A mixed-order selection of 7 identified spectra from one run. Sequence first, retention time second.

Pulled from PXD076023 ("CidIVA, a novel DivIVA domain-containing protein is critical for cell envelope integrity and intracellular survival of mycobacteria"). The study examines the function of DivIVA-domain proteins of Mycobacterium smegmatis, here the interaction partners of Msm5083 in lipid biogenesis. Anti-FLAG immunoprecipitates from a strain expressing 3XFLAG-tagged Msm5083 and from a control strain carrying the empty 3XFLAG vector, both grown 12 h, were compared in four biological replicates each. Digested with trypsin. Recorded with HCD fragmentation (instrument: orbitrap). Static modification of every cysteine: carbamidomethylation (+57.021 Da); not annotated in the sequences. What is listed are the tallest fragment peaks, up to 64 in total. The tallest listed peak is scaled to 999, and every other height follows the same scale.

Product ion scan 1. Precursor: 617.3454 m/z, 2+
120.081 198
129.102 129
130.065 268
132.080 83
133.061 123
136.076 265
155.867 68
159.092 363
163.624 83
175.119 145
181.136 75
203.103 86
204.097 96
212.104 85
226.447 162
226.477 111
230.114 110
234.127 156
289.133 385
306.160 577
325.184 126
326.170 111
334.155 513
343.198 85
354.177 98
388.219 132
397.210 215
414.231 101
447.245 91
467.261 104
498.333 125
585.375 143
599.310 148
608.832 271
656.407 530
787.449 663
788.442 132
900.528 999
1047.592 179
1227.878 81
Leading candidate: WFLMASPILR (99%)
Annotation: y1 (175.119), y4 (498.333), y5 (585.375), y6 (656.407), y7 (787.449), y8 (900.528), y9 (1047.592), b2 (334.155), b3 (447.245), a2 (306.160), parent-NH3++ (608.832), immonium F (120.081), immonium W (159.092)
tR = 52.4 min

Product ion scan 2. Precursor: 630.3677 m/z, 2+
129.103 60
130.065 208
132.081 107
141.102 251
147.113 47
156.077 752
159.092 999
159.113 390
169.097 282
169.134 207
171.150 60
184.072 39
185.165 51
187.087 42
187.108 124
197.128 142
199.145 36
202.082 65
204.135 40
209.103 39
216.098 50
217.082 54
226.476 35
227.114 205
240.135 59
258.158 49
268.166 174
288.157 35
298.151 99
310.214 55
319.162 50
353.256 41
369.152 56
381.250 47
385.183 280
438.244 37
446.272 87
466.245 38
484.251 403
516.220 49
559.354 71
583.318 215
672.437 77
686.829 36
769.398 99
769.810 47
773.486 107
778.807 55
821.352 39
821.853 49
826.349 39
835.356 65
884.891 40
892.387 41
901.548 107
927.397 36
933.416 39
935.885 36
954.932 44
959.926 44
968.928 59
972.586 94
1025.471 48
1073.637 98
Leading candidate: SVTAQTLIGLTR (99%)
Annotation: y4 (446.272), y5 (559.354), y6 (672.437), y7 (773.486), y8 (901.548), y9 (972.586), y10 (1073.637), b2 (187.108), b3 (288.157), y2-H2O (258.158), b2-H2O (169.097), a2 (159.113)
tR = 39.7 min

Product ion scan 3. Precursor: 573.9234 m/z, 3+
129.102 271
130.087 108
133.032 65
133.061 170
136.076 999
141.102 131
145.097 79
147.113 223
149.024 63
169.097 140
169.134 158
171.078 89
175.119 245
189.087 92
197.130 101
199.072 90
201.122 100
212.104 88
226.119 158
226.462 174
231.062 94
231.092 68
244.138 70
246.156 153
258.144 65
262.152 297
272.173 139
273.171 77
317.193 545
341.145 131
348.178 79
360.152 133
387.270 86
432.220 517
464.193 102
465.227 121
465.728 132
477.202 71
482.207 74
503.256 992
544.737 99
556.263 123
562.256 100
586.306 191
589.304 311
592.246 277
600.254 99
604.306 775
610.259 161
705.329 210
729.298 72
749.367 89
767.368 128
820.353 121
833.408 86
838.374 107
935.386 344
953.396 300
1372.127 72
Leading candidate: ESQHQLDDYTADAAR (99%)
Annotation: y1 (175.119), y2 (246.156), y3 (317.193), y4 (432.220), y5 (503.256), y6 (604.306), y7 (767.368), b5 (610.259), b7 (838.374), b8 (953.396), b8++ (477.202), b2-H2O (199.072), b4-H2O (464.193), b5-H2O (592.246), b6-H2O (705.329), b7-H2O (820.353), b8-H2O (935.386), b10-H2O++ (600.254), b13-NH3++ (729.298), a2 (189.087), internal DD (231.062), immonium Y (136.076)
tR = 18.2 min

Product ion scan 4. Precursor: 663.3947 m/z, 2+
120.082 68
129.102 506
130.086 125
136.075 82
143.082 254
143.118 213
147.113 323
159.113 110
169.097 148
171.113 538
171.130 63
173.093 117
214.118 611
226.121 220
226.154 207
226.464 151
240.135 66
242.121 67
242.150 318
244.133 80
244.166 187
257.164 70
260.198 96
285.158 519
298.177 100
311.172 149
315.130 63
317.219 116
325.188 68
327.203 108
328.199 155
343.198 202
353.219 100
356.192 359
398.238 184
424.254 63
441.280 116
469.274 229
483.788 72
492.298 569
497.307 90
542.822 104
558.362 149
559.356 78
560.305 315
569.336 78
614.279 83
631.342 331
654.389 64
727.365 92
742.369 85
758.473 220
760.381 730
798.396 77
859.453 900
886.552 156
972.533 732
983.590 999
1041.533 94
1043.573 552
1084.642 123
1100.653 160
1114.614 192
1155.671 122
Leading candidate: VAATPQTVGQILK (99%)
Annotation: y1 (147.113), y2 (260.198), y5 (558.362), y7 (758.473), y9 (983.590), y9++ (492.298), y10 (1084.642), y10++ (542.822), y11 (1155.671), b2 (171.113), b3 (242.150), b4 (343.198), y1-H2O (129.102), y1-NH3 (130.086), y9-NH3++ (483.788), y11-H2O++ (569.336), b4-H2O (325.188), a2 (143.118), parent-H2O++ (654.389), internal VGQI (398.238)
Likely co-fragmented peptide: AAAAALVEAGADAVK/2 at m/z 664.36, with b2 (143.082), b3 (214.118), b4 (285.158), y3 (317.219), b5 (356.192), b6 (469.274), y6 (560.305), y7 (631.342), y8 (760.381), y9 (859.453), y10 (972.533), y11 (1043.573), y12 (1114.614)
tR = 34.7 min

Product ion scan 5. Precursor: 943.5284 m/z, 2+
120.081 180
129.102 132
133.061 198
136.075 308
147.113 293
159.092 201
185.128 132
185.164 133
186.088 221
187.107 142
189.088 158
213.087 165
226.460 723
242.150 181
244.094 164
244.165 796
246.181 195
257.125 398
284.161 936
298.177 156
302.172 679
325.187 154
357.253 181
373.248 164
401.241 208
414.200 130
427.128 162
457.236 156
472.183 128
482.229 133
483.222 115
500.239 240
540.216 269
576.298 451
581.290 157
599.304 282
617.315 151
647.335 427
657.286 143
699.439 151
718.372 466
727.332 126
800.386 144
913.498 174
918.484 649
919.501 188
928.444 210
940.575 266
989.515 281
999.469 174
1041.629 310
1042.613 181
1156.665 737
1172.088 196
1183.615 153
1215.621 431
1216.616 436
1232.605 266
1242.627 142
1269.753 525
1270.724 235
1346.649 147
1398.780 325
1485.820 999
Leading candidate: TSLVSEIDTGALTQLLPK (99%)
Annotation: y1 (147.113), y2 (244.165), y3 (357.253), y6 (699.439), y9 (940.575), y10 (1041.629), y11 (1156.665), y12 (1269.753), y13 (1398.780), y14 (1485.820), b2 (189.088), b3 (302.172), b4 (401.241), b6 (617.315), y1-H2O (129.102), b3-H2O (284.161), b6-H2O (599.304), a4 (373.248), internal GAL (242.150)
Likely co-fragmented peptide: ANALSPDMQAAINDALDQASLAAGSGEVK/3 at m/z 943.46, with b2 (186.088), y2 (246.181), b3 (257.125), y6 (576.298), y7 (647.335), y8 (718.372)
tR = 54.1 min

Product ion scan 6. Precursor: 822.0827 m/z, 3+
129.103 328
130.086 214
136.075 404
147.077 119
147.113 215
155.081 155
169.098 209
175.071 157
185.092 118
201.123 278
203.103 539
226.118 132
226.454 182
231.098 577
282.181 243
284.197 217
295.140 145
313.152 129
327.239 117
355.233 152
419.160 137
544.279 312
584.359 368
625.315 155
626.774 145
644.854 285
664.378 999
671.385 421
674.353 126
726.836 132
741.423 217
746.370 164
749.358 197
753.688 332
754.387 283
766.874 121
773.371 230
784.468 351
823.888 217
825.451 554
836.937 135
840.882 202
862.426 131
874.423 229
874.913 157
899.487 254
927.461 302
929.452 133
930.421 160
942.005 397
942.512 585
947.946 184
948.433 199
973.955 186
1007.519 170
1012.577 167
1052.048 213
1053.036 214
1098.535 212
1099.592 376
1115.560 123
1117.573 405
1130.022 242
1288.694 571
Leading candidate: TEMGYPLHGHELSLDISPLQAR (99%)
Annotation: y5 (584.359), y6 (671.385), y7 (784.468), y8 (899.487), y9 (1012.577), y10 (1099.592), y15++ (836.937), y17++ (942.005), y19++ (1052.048), y20++ (1117.573), b2 (231.098), b4 (419.160), b11++ (626.774), b13++ (726.836), b15++ (840.882), a2 (203.103), immonium Y (136.075), y17++ M+1 (942.512)
tR = 43.7 min

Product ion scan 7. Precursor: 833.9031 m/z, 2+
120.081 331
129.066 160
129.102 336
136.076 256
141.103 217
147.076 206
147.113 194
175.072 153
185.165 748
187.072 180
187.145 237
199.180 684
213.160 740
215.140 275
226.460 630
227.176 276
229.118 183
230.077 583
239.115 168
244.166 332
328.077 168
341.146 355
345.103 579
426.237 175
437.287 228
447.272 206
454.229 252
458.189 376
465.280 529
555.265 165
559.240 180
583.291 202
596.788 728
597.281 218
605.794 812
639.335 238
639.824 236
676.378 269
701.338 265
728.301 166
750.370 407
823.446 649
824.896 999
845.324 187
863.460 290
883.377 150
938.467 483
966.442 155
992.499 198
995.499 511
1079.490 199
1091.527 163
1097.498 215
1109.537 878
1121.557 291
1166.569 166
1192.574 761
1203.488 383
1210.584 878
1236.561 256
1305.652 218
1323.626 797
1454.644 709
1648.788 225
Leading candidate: IVMSDEEIAEFVER (99%)
Annotation: y6 (750.370), y7 (863.460), y8 (992.499), y9 (1121.557), y10 (1236.561), y11 (1323.626), y12 (1454.644), b2 (213.160), a2 (185.165), parent-H2O++ (824.896), immonium F (120.081)
tR = 47.4 min